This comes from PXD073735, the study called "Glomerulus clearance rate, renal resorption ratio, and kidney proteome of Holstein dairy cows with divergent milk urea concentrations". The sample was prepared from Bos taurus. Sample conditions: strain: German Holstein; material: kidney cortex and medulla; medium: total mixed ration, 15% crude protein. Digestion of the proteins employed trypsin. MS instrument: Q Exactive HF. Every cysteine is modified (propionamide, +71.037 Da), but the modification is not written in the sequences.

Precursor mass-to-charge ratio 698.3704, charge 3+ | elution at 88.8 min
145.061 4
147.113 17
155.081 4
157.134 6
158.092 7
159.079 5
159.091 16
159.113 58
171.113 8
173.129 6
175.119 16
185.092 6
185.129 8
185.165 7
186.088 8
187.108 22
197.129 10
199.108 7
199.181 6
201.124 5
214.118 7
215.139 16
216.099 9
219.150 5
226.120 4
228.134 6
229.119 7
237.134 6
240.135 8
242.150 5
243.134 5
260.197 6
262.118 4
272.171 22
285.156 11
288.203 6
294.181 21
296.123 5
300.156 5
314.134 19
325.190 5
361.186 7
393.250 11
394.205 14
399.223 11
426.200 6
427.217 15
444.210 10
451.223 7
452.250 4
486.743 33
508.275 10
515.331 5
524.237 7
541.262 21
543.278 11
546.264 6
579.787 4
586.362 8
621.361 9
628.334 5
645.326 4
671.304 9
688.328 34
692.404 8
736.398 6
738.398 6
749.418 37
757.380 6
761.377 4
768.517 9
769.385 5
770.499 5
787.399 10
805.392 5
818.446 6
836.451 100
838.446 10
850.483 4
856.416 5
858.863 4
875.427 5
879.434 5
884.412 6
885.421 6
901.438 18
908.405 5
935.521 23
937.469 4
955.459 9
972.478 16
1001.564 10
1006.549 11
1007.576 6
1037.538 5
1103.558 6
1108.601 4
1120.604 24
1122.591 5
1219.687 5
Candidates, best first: {"SVPTDINFVNAVSGALDVFK": "99%"}
Cleavages seen: 12 of 19; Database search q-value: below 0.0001; Taxon: Bos taurus; Observed mass: 2092.089 Da
Fragment annotation: 147.113 [y1+] | 159.113 [a2+] | 187.108 [b2+] | 197.129 [y3++] | 216.099 [int(SGA)] | 242.150 [int(GAL)] | 285.156 [int(VNA)] | 294.181 [y2+] | 296.123 [int(PTD-H2O)] | 300.156 [int(ALD)] | 314.134 [int(PTD)] | 361.186 [int(NFV)] | 393.250 [y3+] | 399.223 [int(ALDV)] | 427.217 [int(PTDI)] | 444.210 [int(TDIN)] | 508.275 [y4+] | 541.262 [int(PTDIN)] | 621.361 [y5+] | 688.328 [int(PTDINF)] | 692.404 [y6+] | 749.418 [y7+] | 818.446 [y8-H2O+] | 836.451 [y8+] | 856.416 [b8-H2O+] | 935.521 [y9+] | 1006.549 [y10+] | 1120.604 [y11+]